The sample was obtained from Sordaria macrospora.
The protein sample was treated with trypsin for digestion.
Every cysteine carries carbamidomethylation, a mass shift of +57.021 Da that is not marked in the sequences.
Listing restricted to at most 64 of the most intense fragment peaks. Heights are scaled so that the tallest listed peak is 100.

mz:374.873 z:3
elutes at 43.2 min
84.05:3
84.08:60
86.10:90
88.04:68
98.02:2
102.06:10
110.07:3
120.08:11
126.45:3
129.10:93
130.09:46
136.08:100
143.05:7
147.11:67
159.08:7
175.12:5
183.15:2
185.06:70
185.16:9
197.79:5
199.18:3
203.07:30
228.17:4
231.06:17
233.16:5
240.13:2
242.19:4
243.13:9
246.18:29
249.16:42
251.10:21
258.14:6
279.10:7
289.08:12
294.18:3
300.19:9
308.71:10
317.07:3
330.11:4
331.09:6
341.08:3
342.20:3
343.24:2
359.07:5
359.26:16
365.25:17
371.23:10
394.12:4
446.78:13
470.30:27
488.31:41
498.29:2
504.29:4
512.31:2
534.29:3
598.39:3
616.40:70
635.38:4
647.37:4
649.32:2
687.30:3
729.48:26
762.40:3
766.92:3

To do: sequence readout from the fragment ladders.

The precursor, m/z 374.873 with charge state 3+, has neutral mass 1121.597 Da.

For the y series, read from the C-terminus and start from water plus a proton (19.018):
y1 147.11: +128.09 = K
y2 246.18: +99.07 = V
y3 359.26: +113.08 = L/I
y4 488.31: +129.05 = E
y5 616.40: +128.09 = K
y6 729.48: +113.08 = L/I
Remainder from the last y ion to MH+: 393.12 = an unresolved gap

Reading from the N-terminal end, the b series starts at a proton (1.007):
b2 231.06: +230.05 = tentatively D + D
b3 394.12: +163.06 = Y

Result: <230.05>YLKELVK, incomplete where a mass is shown. Any L could be I.

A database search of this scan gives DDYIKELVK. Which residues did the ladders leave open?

230.05: DD, 230.054 by calculation
Its calculated mass is 1121.597 Da, and the precursor gives 1121.597.

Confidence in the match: almost certain
Peak annotations: 147.11: y1, 246.18: y2, 359.26: y3, 488.31: y4, 616.40: y5, 308.71: y5++, 729.48: y6, 365.25: y6++, 446.78: y7++, 504.29: y8++, 231.06: b2, 394.12: b3, 129.10: y1-H2O, 130.09: y1-NH3, 228.17: y2-H2O, 470.30: y4-H2O, 598.39: y5-H2O, 300.19: y5-NH3++, 88.04: a1, 203.07: a2, 240.13: internal-KE-H2O, 242.19: internal-IK, 243.13: internal-EL, 251.10: internal-DY-CO, 258.14: internal-KE, 279.10: internal-DY, 342.20: internal-ELV, 371.23: internal-IKE, 534.29: internal-YIKE, 84.05: imm E-H2O, 84.08: imm K-NH3, 86.10: imm L/I, 102.06: imm E, 136.08: imm Y